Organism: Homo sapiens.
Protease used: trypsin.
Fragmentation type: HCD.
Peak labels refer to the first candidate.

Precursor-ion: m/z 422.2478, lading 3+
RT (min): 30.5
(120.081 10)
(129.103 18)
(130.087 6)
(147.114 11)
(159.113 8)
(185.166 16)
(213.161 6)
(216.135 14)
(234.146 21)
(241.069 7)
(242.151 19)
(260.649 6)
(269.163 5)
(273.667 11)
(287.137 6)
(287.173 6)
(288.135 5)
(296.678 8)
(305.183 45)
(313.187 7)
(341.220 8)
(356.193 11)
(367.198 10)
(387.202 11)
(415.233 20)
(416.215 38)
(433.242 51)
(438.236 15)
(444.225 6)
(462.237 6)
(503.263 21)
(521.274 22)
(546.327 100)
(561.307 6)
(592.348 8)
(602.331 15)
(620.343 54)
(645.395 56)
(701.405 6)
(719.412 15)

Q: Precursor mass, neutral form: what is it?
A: The expression (m/z − 1.00728) × 3 evaluates to 1263.722 Da.

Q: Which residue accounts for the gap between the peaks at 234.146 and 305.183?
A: gap=71.037; residue=alanine (A); residue mass=71.037

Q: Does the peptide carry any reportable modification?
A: No modifications to list.

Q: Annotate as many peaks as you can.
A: 147.11 (y1) | 234.15 (y2) | 305.18 (y3) | 433.24 (y4) | 546.33 (y5) | 273.67 (y5(2+)) | 645.40 (y6) | 216.14 (b2) | 287.17 (b3) | 521.27 (b5) | 620.34 (b6) | 719.41 (b7) | 129.10 (y1-H2O) | 130.09 (y1-NH3) | 415.23 (y4-H2O) | 416.22 (y4-NH3) | 269.16 (b3-H2O) | 503.26 (b5-H2O) | 602.33 (b6-H2O) | 701.41 (b7-H2O) | 592.35 (a6) | 185.17 (int. VI-CO) | 213.16 (int. VI) | 242.15 (int. IQ) | 287.14 (int. QAS) | 313.19 (int. IQA) | 341.22 (int. VIQ) | 120.08 (imm. F)

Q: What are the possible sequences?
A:
1. SKAFSVVIQASK - 0.99

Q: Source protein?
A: snRNA-activating protein complex subunit 1 (SNAPC1, Q16533), residues 267 to 278.